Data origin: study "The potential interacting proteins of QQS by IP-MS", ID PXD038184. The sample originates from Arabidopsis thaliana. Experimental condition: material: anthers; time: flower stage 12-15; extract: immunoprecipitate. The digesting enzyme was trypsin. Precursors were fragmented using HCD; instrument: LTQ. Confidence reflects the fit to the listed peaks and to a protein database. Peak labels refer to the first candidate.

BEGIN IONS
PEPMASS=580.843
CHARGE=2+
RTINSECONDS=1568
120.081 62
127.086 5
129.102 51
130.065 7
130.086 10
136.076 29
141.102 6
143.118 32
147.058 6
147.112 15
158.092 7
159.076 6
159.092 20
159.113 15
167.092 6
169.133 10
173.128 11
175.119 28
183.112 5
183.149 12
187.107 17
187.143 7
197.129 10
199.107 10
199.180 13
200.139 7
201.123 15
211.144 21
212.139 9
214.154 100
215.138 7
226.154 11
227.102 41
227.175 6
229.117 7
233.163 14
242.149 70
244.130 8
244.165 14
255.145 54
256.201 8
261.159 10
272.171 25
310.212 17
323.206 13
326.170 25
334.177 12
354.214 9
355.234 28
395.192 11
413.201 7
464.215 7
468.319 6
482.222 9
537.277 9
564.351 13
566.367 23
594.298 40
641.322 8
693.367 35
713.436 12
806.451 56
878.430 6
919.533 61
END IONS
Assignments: 175.12 (y1); 537.28 (y5); 594.30 (y6); 693.37 (y7); 806.45 (y8); 919.53 (y9); 242.15 (b2); 355.23 (b3); 468.32 (b4); 158.09 (y1-NH3); 214.15 (a2); 159.08 (internal GT); 199.18 (internal LI-CO); 227.18 (internal LI); 120.08 (Imm-F)
Leading candidate: [+57.0215]-ALILVGGFGTR
Assignment confidence: 65%
Neutral mass: 1159.671 Da